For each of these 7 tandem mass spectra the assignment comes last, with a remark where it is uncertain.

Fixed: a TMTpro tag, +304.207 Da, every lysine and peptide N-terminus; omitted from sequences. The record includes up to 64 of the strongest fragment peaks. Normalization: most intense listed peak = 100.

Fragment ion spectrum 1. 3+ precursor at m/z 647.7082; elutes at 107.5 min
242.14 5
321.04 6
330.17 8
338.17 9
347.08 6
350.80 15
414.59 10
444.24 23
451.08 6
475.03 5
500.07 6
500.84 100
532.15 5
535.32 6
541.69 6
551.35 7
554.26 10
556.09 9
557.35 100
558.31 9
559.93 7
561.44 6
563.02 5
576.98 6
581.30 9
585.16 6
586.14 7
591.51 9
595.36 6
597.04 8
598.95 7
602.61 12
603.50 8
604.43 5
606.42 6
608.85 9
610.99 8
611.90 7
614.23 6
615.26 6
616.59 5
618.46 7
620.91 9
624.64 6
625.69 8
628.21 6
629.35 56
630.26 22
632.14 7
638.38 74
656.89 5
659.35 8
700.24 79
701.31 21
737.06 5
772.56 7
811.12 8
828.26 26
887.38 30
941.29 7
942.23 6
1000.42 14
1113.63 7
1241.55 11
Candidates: {"QLLLDILQPQQN(deam)GR": "85%", "QLLLDILQPQQ(deam)NGR": "5%"}
PTMs: deamidation on N12
Share of listed intensity explained: 51%
Organism: Homo sapiens
What each peak is (top candidate): [(347.08, "y3"), (350.80, "y6(2+)"), (414.59, "y7(2+)"), (444.24, "b5(2+)"), (475.03, "y4"), (500.84, "b6(2+)"), (557.35, "b7(2+)"), (586.14, "y5-NH3"), (659.35, "b3"), (700.24, "y6"), (701.31, "y6+i"), (772.56, "b4"), (828.26, "y7"), (887.38, "b5"), (941.29, "y8"), (1000.42, "b6"), (1113.63, "b7"), (1241.55, "b8")]

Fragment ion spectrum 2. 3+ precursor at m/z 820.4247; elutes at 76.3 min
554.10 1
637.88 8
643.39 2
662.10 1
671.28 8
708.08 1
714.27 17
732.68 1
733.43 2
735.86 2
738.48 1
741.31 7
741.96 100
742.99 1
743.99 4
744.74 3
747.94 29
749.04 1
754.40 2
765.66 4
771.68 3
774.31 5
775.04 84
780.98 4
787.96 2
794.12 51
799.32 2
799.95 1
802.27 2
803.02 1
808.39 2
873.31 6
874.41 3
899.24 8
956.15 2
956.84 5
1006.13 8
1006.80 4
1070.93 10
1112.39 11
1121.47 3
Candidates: {"RQHESTIESDVPIDVETVT": "75%"}
What each peak is: [(714.27, "b16(3+)"), (747.94, "b17(3+)"), (794.12, "b11(2+)"), (873.31, "y8"), (874.41, "y8+i"), (899.24, "b13(2+)"), (1006.13, "b15(2+)"), (1070.93, "b16(2+)"), (1112.39, "b17-H2O(2+)")]

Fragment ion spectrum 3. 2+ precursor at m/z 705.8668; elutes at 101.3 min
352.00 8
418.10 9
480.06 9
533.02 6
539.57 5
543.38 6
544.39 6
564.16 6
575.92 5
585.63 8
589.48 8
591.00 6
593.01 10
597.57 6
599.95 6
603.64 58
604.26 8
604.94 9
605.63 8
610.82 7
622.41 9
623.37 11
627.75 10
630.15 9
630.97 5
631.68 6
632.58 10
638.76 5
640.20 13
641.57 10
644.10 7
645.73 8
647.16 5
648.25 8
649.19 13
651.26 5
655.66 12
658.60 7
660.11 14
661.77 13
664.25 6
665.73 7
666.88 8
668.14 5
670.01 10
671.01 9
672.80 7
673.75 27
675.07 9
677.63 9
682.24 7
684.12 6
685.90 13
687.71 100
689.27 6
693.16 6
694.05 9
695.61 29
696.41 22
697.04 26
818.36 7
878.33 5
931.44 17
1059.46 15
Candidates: {"IDPSTLQM(ox)W": "80%"}
What each peak is: [(352.00, "y2"), (418.10, "b1"), (480.06, "y3"), (630.15, "b3"), (689.27, "a4"), (697.04, "precursor-H2O(2+)"), (818.36, "b5"), (878.33, "y7"), (931.44, "b6"), (1059.46, "b7")]

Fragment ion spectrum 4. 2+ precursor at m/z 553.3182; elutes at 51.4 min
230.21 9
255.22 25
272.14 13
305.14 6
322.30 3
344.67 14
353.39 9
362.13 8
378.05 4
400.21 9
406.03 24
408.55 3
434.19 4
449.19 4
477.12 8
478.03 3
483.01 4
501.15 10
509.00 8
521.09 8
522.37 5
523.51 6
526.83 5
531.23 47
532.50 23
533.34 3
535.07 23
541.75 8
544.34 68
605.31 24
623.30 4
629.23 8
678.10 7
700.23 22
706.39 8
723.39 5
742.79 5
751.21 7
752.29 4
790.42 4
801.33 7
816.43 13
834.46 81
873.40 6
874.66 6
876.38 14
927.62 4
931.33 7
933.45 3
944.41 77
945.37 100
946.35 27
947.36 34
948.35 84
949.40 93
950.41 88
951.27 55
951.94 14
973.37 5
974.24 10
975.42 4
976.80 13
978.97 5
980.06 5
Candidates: {"TAQTQPR": "99%"}
PTMs: only the fixed ones
Share of listed intensity explained: 27%
What each peak is: [(255.22, "y2-NH3"), (272.14, "y2"), (378.05, "a1"), (400.21, "y3"), (406.03, "b1"), (449.19, "a2"), (477.12, "b2"), (478.03, "b2+i"), (501.15, "y4"), (544.34, "precursor-H2O(2+)"), (605.31, "b3"), (629.23, "y5"), (700.23, "y6"), (706.39, "b4"), (816.43, "b5-H2O"), (834.46, "b5"), (931.33, "b6")]

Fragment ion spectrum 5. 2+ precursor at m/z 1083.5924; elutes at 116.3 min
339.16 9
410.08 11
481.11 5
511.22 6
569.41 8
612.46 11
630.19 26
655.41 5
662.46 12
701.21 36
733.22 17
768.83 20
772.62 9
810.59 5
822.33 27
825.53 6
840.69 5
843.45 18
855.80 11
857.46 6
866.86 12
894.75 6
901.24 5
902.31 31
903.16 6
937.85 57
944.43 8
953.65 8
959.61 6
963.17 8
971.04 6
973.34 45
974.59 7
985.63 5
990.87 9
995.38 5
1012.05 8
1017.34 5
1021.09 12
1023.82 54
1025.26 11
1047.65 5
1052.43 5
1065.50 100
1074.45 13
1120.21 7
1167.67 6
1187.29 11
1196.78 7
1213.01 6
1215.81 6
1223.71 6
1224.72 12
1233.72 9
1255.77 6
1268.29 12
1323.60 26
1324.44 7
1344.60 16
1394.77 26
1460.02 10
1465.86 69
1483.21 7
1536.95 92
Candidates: {"AFLADPSAFVAAAPVAAATT": "90%"}
PTMs: only the fixed ones
Share of listed intensity explained: 38%
Organism: Homo sapiens
What each peak is: [(630.19, "y7"), (701.21, "y8"), (772.62, "y9"), (822.33, "b5"), (825.53, "y10-H2O"), (843.45, "y10"), (1074.45, "precursor-H2O(2+)"), (1196.78, "a9"), (1224.72, "b9"), (1323.60, "b10"), (1324.44, "b10+i"), (1344.60, "y15"), (1394.77, "b11"), (1465.86, "b12"), (1536.95, "b13")]

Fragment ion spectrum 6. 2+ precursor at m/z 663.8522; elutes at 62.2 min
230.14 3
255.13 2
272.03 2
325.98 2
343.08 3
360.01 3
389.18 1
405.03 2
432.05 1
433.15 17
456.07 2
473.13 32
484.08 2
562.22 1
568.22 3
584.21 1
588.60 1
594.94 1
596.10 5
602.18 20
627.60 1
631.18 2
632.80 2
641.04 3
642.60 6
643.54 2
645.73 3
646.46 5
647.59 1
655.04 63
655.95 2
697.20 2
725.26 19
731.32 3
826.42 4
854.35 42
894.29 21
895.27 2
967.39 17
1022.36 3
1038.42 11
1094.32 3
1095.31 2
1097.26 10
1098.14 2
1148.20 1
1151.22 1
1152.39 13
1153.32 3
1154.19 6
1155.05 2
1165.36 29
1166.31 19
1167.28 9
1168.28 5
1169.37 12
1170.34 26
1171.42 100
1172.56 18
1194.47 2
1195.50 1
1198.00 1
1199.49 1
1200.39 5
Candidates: {"QYEEIANR": "99%"}
PTMs: only the fixed ones
Share of listed intensity explained: 48%
Organism: Homo sapiens
What each peak is: [(272.03, "y2-NH3"), (343.08, "y3-NH3"), (360.01, "y3"), (405.03, "a1"), (433.15, "b1"), (456.07, "y4-NH3"), (473.13, "y4"), (568.22, "a2"), (596.10, "b2"), (602.18, "y5"), (655.04, "precursor-H2O(2+)"), (725.26, "b3"), (731.32, "y6"), (854.35, "b4"), (894.29, "y7"), (895.27, "y7+i"), (967.39, "b5"), (1038.42, "b6"), (1152.39, "b7"), (1153.32, "b7+i")]

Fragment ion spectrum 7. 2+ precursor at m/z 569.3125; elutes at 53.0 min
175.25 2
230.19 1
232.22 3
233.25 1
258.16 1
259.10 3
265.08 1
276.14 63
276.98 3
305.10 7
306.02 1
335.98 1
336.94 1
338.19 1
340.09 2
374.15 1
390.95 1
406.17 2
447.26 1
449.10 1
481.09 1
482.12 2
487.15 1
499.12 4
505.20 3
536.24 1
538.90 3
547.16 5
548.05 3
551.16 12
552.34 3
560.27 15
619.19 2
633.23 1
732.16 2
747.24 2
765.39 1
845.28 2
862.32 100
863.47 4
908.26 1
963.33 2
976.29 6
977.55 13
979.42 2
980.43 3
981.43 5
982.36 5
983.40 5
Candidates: {"TVNQDTR": "99%"}
PTMs: only the fixed ones
Share of listed intensity explained: 62%
Organism: Homo sapiens
What each peak is: [(259.10, "y2-NH3"), (276.14, "y2"), (505.20, "b2"), (560.27, "precursor-H2O(2+)"), (747.24, "b4"), (862.32, "b5"), (863.47, "b5+i")]

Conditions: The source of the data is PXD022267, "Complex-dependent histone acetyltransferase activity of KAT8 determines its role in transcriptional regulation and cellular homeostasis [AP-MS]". The origin of the sample is Homo sapiens. Sample conditions: strain: THP-1; material: cells, anti-FLAG immunoprecipitate; treatment: anti-FLAG pull-down; mixed bait: parental, FLAG-KANSL2, FLAG-KANSL3, FLAG-KAT8. Proteolysis: trypsin. The peptide ions were fragmented by CID; the mass spectrometer was Orbitrap Fusion Lumos. Expect fragment mass errors of up to 0.5 m/z.